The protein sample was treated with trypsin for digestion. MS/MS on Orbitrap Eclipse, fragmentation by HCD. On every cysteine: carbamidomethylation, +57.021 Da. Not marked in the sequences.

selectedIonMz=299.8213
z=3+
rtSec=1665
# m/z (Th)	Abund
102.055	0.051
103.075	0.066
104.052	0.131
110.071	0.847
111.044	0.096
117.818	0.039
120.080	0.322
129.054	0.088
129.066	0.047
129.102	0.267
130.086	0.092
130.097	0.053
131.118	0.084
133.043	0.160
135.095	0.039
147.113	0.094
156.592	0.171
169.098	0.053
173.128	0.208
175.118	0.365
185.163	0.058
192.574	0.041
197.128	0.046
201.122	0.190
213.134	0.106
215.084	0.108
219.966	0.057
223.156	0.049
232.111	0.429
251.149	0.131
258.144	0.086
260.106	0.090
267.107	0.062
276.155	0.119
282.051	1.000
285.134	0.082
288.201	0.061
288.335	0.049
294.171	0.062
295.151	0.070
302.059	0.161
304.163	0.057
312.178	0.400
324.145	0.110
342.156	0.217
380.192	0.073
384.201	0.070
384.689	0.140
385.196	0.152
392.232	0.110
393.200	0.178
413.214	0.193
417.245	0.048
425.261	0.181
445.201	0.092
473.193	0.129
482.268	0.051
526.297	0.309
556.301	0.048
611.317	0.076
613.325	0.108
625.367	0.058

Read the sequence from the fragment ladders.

The precursor ion (m/z 299.8213, charge 3+) has a neutral mass of 896.442 Da.

The y ions, taken from the C-terminus, build up from water plus a proton (19.018):
y1 175.118: +156.100 = R
y2 312.178: +137.060 = H
y3 425.261: +113.083 = L/I
y4 556.301: +131.040 = M
y5 613.325: +57.024 = G
From the last y ion to the intact peptide (MH+): 284.12 = a gap, perhaps F + H

b-ion ladder, read starting at the N-terminus, from a single proton (1.007):
b2 285.134: +284.127 = a gap, perhaps F + H
b3 342.156: +57.022 = G
b4 473.193: +131.037 = M
Step from the final b ion to the whole peptide (MH+ - H2O): 406.25 = residues left unassigned

Putting the steps together: [284.127 Da]GMLHR. This is not a full sequence. L = Leu or Ile.

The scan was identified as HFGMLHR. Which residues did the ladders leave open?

The gap of 284.127 is HF, calculated 284.127.
The peptide's calculated mass is 896.444 Da.

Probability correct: 0.99
Peak labels: y1 175.118 | y2 312.178 | y2++ 156.592 | y3 425.261 | y3++ 213.134 | y4 556.301 | y5 613.325 | b2 285.134 | b3 342.156 | b4 473.193 | y2-NH3 295.151 | b3-H2O 324.145 | a4 445.201 | imm. M 104.052 | imm. H 110.071 | imm. F 120.080